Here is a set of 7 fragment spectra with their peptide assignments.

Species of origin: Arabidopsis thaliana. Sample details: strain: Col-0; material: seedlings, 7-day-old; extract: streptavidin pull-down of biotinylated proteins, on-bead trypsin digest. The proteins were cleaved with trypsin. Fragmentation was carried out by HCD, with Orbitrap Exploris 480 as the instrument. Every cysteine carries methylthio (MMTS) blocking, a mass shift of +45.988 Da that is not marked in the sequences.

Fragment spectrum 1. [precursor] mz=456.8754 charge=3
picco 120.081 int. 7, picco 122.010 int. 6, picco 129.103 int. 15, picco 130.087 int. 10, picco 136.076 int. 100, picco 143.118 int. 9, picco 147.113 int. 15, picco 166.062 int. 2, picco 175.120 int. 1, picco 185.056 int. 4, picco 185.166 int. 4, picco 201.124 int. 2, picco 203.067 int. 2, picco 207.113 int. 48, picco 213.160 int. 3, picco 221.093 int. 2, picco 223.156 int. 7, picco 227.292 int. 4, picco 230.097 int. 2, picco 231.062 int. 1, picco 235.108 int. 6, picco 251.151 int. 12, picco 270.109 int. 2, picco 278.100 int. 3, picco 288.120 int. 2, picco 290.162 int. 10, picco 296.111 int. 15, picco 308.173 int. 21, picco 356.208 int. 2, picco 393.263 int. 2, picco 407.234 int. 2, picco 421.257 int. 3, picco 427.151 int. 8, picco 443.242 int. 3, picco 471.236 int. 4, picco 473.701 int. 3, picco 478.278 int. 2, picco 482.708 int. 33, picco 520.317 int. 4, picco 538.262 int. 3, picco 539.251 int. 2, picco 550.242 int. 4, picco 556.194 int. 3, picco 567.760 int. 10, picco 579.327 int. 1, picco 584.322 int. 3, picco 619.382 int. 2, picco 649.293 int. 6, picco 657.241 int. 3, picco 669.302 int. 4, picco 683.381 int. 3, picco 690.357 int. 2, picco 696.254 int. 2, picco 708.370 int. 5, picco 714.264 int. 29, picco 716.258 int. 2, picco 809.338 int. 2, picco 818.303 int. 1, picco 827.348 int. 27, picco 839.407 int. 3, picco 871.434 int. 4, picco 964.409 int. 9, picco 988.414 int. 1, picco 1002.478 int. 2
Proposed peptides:
1. AYGIHLGTEMCK (0.99)
Observed mass: 1367.604 Da
Assignments:
| m/z | ion |
|---|---|
| 147.113 | y1 +K |
| 296.111 | y2 +C |
| 427.151 | y3 +M |
| 556.194 | y4 +E |
| 657.241 | y5 +T |
| 714.264 | y6 +G |
| 827.348 | y7 +L |
| 964.409 | y8 +H |
| 482.708 | y8²⁺ |
| 539.251 | y9²⁺ +I |
| 567.760 | y10²⁺ +G |
| 649.293 | y11²⁺ +Y |
| 235.108 | b2 +AY |
| 129.103 | y1-H2O |
| 130.087 | y1-NH3 |
| 278.100 | y2-H2O |
| 696.254 | y6-H2O |
| 809.338 | y7-H2O |
| 473.701 | y8-H2O²⁺ |
| 207.113 | a2 |
| 221.093 | int(YG) |
| 223.156 | int(IH-CO) |
| 251.151 | int(IH) |
| 270.109 | int(GTE-H2O) |
| 288.120 | int(GTE) |
| 308.173 | int(GIH) |
| 421.257 | int(GIHL) |
| 471.236 | int(YGIH) |
| 136.076 | Imm-Y |

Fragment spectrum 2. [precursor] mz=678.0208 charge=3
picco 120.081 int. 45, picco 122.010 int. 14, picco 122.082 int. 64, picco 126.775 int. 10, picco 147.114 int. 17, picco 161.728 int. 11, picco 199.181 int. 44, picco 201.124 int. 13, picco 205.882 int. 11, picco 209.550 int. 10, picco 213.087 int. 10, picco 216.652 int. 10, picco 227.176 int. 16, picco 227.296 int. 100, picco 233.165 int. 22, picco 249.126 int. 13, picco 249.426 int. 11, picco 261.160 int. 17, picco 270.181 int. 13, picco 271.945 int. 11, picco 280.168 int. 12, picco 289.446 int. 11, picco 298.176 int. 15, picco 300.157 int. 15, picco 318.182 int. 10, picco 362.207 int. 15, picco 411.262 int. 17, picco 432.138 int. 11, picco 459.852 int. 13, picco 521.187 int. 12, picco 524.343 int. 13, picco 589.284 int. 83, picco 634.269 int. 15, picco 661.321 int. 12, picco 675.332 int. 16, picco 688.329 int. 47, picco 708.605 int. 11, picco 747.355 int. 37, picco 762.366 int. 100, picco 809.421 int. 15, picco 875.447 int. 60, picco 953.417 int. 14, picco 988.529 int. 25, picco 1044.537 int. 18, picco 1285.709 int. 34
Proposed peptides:
1. LIGCGSAVPSLLISNDDLAK (0.90)
Observed mass: 2031.041 Da
Assignments:
| m/z | ion |
|---|---|
| 147.114 | y1 +K |
| 675.332 | y6 |
| 762.366 | y7 +S |
| 875.447 | y8 +I |
| 988.529 | y9 +L |
| 1285.709 | y12 +PSL |
| 227.176 | b2 +LI |
| 747.355 | b8 |
| 1044.537 | b11 +PSL |
| 201.124 | y2-NH3 |
| 199.181 | a2 |
| 280.168 | int(PSL-H2O) |
| 298.176 | int(PSL) |
| 300.157 | int(DLA) |
| 411.262 | int(PSLL) |
| 432.138 | int(SNDD) |
| 524.343 | int(PSLLI) |

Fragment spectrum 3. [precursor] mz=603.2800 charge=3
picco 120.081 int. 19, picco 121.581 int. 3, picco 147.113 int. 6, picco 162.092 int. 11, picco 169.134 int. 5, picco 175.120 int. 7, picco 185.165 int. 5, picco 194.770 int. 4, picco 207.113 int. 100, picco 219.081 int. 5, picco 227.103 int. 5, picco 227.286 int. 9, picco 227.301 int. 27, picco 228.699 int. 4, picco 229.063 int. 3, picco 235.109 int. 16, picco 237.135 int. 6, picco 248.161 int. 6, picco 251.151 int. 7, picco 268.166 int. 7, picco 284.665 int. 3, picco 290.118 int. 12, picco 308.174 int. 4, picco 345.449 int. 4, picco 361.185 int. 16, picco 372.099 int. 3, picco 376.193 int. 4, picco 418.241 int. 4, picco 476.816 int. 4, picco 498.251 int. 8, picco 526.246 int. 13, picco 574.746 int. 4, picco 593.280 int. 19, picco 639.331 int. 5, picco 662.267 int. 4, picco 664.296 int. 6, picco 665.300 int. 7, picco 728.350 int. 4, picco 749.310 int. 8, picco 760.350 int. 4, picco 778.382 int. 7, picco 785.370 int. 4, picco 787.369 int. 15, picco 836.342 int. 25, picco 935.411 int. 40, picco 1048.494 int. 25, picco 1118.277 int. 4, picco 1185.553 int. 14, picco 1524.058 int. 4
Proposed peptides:
1. SFSMAVHIVSGSEDGER (0.99)
Observed mass: 1806.818 Da
Assignments:
| m/z | ion |
|---|---|
| 175.120 | y1 +R |
| 361.185 | y3 +GE |
| 749.310 | y7 |
| 836.342 | y8 +S |
| 935.411 | y9 +V |
| 1048.494 | y10 +I |
| 1185.553 | y11 +H |
| 593.280 | y11²⁺ |
| 787.369 | y15²⁺ |
| 235.109 | b2 +SF |
| 760.350 | b7 |
| 207.113 | a2 |
| 219.081 | int(SM) |
| 237.135 | int(VH) |
| 251.151 | int(HI) |
| 290.118 | int(SMA) |
| 308.174 | int(AVH) |
| 120.081 | Imm-F |

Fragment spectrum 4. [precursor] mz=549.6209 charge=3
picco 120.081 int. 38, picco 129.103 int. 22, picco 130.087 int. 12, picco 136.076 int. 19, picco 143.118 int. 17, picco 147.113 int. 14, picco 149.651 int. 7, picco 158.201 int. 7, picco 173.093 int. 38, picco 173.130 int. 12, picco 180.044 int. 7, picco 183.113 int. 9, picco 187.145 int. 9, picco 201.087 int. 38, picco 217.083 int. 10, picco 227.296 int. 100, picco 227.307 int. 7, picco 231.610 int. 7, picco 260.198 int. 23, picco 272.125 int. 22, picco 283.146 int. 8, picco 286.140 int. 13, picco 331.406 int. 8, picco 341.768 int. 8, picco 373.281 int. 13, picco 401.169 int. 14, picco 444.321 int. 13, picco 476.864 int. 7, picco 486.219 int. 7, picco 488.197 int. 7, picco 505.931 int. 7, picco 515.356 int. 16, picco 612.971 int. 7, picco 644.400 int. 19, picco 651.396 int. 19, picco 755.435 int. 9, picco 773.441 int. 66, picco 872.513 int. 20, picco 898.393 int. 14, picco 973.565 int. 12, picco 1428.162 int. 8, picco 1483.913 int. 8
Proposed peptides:
1. AEAVDTSTVEEAAILK (0.99)
Observed mass: 1645.841 Da
Assignments:
| m/z | ion |
|---|---|
| 147.113 | y1 +K |
| 260.198 | y2 +L |
| 373.281 | y3 +I |
| 187.145 | y3²⁺ |
| 444.321 | y4 +A |
| 515.356 | y5 +A |
| 644.400 | y6 +E |
| 773.441 | y7 +E |
| 872.513 | y8 +V |
| 973.565 | y9 +T |
| 201.087 | b2 +AE |
| 272.125 | b3 +A |
| 486.219 | b5 +VD |
| 129.103 | y1-H2O |
| 130.087 | y1-NH3 |
| 755.435 | y7-H2O |
| 173.093 | a2 |
| 217.083 | int(DT) |
| 286.140 | int(AVD) |
| 401.169 | int(EEAA) |

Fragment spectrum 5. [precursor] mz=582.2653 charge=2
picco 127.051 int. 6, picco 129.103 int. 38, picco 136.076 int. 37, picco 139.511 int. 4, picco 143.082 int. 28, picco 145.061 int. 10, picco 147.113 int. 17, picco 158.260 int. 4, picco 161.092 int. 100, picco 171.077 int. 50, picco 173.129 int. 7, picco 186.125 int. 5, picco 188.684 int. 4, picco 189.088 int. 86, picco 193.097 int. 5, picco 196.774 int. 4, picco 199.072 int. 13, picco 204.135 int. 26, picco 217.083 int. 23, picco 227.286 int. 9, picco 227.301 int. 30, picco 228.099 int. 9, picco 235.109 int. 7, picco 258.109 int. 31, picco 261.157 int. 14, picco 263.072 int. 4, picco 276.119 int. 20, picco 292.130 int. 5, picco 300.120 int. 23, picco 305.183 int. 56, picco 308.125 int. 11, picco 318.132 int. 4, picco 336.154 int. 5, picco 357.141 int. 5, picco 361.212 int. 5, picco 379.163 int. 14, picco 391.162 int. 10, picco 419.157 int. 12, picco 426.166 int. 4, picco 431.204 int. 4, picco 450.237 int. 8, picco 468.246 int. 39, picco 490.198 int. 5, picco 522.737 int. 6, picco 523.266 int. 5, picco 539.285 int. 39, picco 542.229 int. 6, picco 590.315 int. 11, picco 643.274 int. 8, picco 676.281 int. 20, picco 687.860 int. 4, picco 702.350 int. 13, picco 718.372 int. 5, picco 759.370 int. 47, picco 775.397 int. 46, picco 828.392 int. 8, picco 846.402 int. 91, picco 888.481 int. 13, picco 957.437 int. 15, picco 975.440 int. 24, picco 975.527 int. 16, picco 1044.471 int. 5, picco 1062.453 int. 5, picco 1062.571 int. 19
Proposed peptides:
1. TSESGYAYTGK (0.99)
Observed mass: 1162.516 Da
Assignments:
| m/z | ion |
|---|---|
| 147.113 | y1 +K |
| 204.135 | y2 +G |
| 305.183 | y3 +T |
| 468.246 | y4 +Y |
| 539.285 | y5 +A |
| 702.350 | y6 +Y |
| 759.370 | y7 +G |
| 846.402 | y8 +S |
| 975.440 | y9 +E |
| 189.088 | b2 +TS |
| 318.132 | b3 +E |
| 129.103 | y1-H2O |
| 186.125 | y2-H2O |
| 450.237 | y4-H2O |
| 828.392 | y8-H2O |
| 957.437 | y9-H2O |
| 1044.471 | y10-H2O |
| 522.737 | y10-H2O²⁺ |
| 171.077 | b2-H2O |
| 300.120 | b3-H2O |
| 161.092 | a2 |
| 127.051 | int(SG-H2O) |
| 145.061 | int(SG) |
| 199.072 | int(SE-H2O) |
| 217.083 | int(SE) |
| 235.109 | int(YA) |
| 292.130 | int(GYA) |
| 308.125 | int(SGY) |
| 336.154 | int(AYT) |
| 379.163 | int(SGYA) |
| 136.076 | Imm-Y |

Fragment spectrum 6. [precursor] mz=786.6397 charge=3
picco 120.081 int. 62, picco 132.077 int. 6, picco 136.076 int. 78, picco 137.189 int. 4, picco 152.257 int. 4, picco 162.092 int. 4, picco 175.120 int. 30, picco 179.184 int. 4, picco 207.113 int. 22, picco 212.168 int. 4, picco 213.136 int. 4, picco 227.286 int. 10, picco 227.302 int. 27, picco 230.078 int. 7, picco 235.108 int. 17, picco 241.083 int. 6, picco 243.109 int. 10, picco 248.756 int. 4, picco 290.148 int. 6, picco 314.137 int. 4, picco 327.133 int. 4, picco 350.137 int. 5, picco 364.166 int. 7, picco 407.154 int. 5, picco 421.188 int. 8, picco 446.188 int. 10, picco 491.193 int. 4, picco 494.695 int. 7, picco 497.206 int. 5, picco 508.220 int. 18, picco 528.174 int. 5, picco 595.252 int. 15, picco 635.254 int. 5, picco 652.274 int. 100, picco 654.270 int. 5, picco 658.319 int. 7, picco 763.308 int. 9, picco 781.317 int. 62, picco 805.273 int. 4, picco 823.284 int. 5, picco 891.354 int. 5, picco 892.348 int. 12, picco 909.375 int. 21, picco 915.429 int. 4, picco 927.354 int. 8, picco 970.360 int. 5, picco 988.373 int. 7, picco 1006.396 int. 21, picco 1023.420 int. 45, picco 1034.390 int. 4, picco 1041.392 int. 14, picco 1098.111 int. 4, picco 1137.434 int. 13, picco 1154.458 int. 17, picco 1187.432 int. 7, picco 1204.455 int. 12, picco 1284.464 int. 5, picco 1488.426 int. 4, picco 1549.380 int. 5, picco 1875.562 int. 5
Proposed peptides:
1. FSFDGSGNDNYMNQEGSSMDR (0.99)
Observed mass: 2356.897 Da
Assignments:
| m/z | ion |
|---|---|
| 175.120 | y1 +R |
| 290.148 | y2 +D |
| 421.188 | y3 +M |
| 508.220 | y4 +S |
| 595.252 | y5 +S |
| 652.274 | y6 +G |
| 781.317 | y7 +E |
| 909.375 | y8 +Q |
| 1023.420 | y9 +N |
| 1154.458 | y10 +M |
| 235.108 | b2 +FS |
| 497.206 | b4 +FD |
| 927.354 | b9 |
| 1041.392 | b10 +N |
| 1204.455 | b11 +Y |
| 491.193 | y4-NH3 |
| 763.308 | y7-H2O |
| 892.348 | y8-NH3 |
| 446.188 | y8-H2O²⁺ |
| 1006.396 | y9-NH3 |
| 1137.434 | y10-NH3 |
| 364.166 | b3-H2O |
| 1187.432 | b11-NH3 |
| 207.113 | a2 |
| 230.078 | int(ND) |
| 243.109 | int(NQ) |
| 350.137 | int(SFD) |
| 120.081 | Imm-F |
| 136.076 | Imm-Y |

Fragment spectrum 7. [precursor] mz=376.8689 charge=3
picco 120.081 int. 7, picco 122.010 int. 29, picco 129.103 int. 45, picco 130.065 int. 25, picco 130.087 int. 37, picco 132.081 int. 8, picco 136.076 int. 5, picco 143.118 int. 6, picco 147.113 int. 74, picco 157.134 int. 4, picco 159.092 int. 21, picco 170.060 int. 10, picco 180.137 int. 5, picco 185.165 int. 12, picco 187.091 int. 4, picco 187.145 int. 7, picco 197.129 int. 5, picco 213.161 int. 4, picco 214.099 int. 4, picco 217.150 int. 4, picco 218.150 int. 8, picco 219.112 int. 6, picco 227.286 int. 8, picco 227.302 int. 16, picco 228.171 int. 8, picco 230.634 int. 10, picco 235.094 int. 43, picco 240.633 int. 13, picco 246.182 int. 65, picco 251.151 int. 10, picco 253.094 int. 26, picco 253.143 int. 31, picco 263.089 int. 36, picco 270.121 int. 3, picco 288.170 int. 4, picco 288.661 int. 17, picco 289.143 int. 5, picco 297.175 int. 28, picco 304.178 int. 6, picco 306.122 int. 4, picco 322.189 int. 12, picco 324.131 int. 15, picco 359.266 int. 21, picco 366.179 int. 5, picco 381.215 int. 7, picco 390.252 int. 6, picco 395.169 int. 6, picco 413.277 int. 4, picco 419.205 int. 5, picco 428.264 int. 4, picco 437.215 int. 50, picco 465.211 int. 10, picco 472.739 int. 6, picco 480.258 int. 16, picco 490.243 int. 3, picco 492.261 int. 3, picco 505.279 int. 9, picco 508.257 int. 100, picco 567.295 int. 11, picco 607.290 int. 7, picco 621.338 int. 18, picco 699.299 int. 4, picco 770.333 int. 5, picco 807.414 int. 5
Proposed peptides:
1. ALHDALCIVK (0.99)
Observed mass: 1127.585 Da
Assignments:
| m/z | ion |
|---|---|
| 147.113 | y1 +K |
| 246.182 | y2 +V |
| 359.266 | y3 +I |
| 180.137 | y3²⁺ |
| 807.414 | y7 |
| 472.739 | y8²⁺ +H |
| 322.189 | b3 +ALH |
| 437.215 | b4 +D |
| 219.112 | b4²⁺ |
| 508.257 | b5 +A |
| 621.338 | b6 +L |
| 770.333 | b7 +C |
| 129.103 | y1-H2O |
| 130.087 | y1-NH3 |
| 228.171 | y2-H2O |
| 304.178 | b3-H2O |
| 419.205 | b4-H2O |
| 490.243 | b5-H2O |
| 157.134 | a2 |
| 480.258 | a5 |
| 185.165 | int(IV-CO) |
| 213.161 | int(IV) |
| 235.094 | int(LC-CO) |
| 251.151 | int(LH) |
| 253.094 | int(HD) |
| 263.089 | int(LC) |
| 324.131 | int(HDA) |
| 366.179 | int(LHD) |